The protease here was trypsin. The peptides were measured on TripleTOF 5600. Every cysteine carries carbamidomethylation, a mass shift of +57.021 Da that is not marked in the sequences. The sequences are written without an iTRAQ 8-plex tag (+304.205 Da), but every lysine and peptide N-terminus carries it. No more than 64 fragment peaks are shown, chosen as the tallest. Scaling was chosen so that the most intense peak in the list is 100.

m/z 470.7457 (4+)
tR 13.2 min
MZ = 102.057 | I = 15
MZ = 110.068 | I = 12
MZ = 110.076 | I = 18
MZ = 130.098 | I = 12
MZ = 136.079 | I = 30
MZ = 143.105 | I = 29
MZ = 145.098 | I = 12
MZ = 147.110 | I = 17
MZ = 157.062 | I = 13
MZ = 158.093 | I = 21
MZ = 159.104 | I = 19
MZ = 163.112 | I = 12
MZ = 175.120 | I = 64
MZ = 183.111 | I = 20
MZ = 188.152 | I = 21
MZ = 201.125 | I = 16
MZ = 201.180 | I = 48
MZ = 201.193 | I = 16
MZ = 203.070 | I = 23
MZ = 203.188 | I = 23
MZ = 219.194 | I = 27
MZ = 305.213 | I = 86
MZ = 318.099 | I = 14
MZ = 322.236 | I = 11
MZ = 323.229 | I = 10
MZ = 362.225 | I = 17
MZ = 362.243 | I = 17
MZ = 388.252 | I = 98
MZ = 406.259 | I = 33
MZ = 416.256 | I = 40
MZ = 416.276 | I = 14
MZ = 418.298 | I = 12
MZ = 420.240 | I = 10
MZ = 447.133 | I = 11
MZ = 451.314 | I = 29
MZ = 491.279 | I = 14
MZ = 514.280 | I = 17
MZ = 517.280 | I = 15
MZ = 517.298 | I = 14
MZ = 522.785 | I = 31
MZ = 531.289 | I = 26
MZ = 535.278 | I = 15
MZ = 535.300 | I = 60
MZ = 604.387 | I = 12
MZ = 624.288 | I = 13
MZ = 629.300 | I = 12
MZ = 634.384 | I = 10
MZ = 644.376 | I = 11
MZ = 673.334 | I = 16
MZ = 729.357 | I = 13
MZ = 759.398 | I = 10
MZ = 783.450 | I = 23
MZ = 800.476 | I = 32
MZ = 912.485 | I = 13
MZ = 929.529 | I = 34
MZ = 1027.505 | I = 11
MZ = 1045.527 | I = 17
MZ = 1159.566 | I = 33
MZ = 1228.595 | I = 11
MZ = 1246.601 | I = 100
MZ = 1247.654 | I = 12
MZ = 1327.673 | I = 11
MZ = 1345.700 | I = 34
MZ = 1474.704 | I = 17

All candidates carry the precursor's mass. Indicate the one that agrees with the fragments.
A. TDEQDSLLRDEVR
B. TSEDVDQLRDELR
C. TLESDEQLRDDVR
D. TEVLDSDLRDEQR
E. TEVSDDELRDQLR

Answer: E (TEVSDDELRDQLR).

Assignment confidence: confident
Matched peaks: imm E at 102.057; y1-NH3 at 158.093; y1 at 175.120; tag ion at 305.213; b1 at 406.259; y3 at 416.256; int(SDDE) at 447.133; b2-H2O at 517.298; y8 2+ at 522.785; y4 at 531.289; b2 at 535.300; b3 at 634.384; y11 2+ at 673.334; y12-NH3 2+ at 729.357; y6-NH3 at 783.450; y6 at 800.476; y7-NH3 at 912.485; y7 at 929.529; y8-NH3 at 1027.505; y9 at 1159.566; y10-H2O at 1228.595; y10 at 1246.601; y11-H2O at 1327.673; y12 at 1474.704